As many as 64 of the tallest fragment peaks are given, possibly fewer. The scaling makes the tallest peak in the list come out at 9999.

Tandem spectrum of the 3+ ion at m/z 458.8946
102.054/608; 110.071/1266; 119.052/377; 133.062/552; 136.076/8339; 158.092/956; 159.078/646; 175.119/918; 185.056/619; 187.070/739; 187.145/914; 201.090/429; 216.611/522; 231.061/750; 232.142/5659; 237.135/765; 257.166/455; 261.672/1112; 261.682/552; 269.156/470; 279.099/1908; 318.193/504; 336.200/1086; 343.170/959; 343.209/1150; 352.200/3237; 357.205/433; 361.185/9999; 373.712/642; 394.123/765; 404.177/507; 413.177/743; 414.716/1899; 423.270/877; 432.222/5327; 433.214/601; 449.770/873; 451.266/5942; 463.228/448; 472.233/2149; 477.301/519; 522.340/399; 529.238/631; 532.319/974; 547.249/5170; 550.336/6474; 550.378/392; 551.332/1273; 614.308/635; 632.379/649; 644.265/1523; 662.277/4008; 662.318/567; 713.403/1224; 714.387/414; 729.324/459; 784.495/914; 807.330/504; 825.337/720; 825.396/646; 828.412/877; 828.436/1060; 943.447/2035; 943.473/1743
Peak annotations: {"175.119": "y(1) +R", "232.142": "y(2) +G", "361.185": "y(3) +E", "432.222": "y(4) +A", "216.611": "y(4)(2+)", "547.249": "y(5) +D", "662.277": "y(6) +D", "825.337": "y(7) +Y", "413.177": "y(7)(2+)", "352.200": "b(3) +TIH", "451.266": "b(4) +V", "550.336": "b(5) +V", "713.403": "b(6) +Y", "357.205": "b(6)(2+)", "828.436": "b(7) +D", "414.716": "b(7)(2+)", "943.447": "b(8) +D", "472.233": "b(8)(2+)", "158.092": "y(1)-NH3", "343.170": "y(3)-H2O", "529.238": "y(5)-H2O", "644.265": "y(6)-H2O", "807.330": "y(7)-H2O", "404.177": "y(7)-H2O(2+)", "532.319": "b(5)-H2O", "463.228": "b(8)-H2O(2+)", "187.145": "a(2)", "423.270": "a(4)", "522.340": "a(5)", "159.078": "internal DA-CO", "187.070": "internal DA", "201.090": "internal AE", "231.061": "internal DD", "237.135": "internal HV", "279.099": "internal YD", "336.200": "internal HVV", "394.123": "internal YDD", "102.054": "immonium E", "110.071": "immonium H", "136.076": "immonium Y", "551.332": "b(5) 13C"}
Proposed peptide: TIHVVYDDAEGR [99%]
Calculated monoisotopic mass: 1373.6575 Da
Matched intensity: 84%
Bonds covered: 9 of 11
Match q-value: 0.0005
Order not shown by the fragments: T1-H3

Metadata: organism=Vitis vinifera. Sample details: material: leaf apoplastic fluid; extract: apoplastic proteins, methanol/ammonium acetate precipitated, in-gel trypsin digest. The proteins were cleaved with trypsin. The instrument in this experiment was TripleTOF 6600.